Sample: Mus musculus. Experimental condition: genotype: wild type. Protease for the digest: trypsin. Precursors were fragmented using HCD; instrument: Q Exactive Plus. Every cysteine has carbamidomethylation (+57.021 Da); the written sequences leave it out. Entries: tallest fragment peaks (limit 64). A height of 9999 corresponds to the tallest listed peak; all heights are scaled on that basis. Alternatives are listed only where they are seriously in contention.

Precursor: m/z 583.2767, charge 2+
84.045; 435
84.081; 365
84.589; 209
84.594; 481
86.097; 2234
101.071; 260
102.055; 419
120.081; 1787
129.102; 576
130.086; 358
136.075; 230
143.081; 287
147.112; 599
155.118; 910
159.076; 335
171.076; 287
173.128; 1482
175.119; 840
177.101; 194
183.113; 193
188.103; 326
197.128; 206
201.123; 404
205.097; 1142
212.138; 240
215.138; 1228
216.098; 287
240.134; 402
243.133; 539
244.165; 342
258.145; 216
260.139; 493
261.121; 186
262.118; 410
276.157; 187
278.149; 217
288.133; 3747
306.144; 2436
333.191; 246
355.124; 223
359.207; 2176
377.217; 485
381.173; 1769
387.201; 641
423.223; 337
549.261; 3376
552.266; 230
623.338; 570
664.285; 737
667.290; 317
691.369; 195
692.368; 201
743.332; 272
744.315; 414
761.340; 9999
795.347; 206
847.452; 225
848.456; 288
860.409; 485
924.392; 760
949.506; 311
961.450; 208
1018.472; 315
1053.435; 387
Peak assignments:
E-H2O immonium 84.045
E immonium 102.055
F immonium 120.081
internal GT 159.076
internal TV-CO 173.128
y1 175.119
a2 177.101
internal TV-H2O 183.113
internal VP 197.128
internal TV 201.123
b2 205.097
internal GTV-H2O 240.134
internal GTV 258.145
a3 278.149
b3-H2O 288.133
b3 306.144
y7^2 381.173
b4-H2O 387.201
y5 549.261
y6 664.285
b8-H2O 743.332
b8-NH3 744.315
b8 761.340
y8 860.409
y9 961.450
y10 1018.472
Possible identities: {"FGTVPN(deam)GSTER": 0.98}
Modified residues: deamidation on N6